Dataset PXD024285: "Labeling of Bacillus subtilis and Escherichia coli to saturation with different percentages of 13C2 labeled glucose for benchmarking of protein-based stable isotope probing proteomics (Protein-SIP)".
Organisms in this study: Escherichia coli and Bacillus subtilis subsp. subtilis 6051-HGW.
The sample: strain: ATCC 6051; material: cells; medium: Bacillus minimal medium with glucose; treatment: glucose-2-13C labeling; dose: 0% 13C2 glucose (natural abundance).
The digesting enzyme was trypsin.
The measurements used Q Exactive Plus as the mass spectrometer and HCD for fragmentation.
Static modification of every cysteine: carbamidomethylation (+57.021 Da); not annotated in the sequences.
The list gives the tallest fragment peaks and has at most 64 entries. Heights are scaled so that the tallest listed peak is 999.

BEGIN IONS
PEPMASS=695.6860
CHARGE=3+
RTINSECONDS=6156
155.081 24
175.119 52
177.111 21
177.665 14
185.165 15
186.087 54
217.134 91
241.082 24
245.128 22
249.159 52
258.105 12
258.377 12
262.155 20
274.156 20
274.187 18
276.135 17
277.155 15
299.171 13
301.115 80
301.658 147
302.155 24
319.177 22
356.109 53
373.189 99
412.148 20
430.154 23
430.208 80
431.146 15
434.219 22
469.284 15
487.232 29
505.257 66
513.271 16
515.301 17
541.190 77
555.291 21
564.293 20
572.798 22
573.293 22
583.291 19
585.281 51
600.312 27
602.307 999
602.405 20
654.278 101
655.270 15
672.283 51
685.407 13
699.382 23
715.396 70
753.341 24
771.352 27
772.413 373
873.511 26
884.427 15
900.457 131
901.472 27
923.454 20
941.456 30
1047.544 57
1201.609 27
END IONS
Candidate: EEDGQLVLGPFQGLPACVR
Estimated confidence: 99%
Mods: only the fixed ones
Theoretical neutral mass: 2084.0361 Da
Error: +0.0 ppm
Backbone bonds with an ion: 13 of 18
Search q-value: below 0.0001
From protein: Protein YtsP (ytsP, O34553)
Position in protein: 60-78
Neutral mass: 2084.036 Da
Peak assignments: 155.08 is int GP | 175.12 is y1 | 186.09 is int GQ | 217.13 is int PF-CO | 241.08 is b2-H2O | 245.13 is int PF | 274.19 is y2 | 276.14 is int FQ | 299.17 is int GQL | 301.12 is int DGQ | 301.66 is y5²⁺ | 356.11 is b3-H2O | 373.19 is int PFQ | 430.15 is int EDGQ | 430.21 is int GPFQ | 431.15 is b4 | 434.22 is y3 | 505.26 is y4 | 541.19 is b5-H2O | 564.29 is y10-NH3²⁺ | 572.80 is y10²⁺ | 585.28 is y5-NH3 | 602.31 is y5 | 654.28 is b6-H2O | 672.28 is b6 | 715.40 is y6 | 753.34 is b7-H2O | 771.35 is b7 | 772.41 is y7 | 884.43 is b8 | 923.45 is b9-H2O | 941.46 is b9 | 1047.54 is y9 | 1201.61 is y11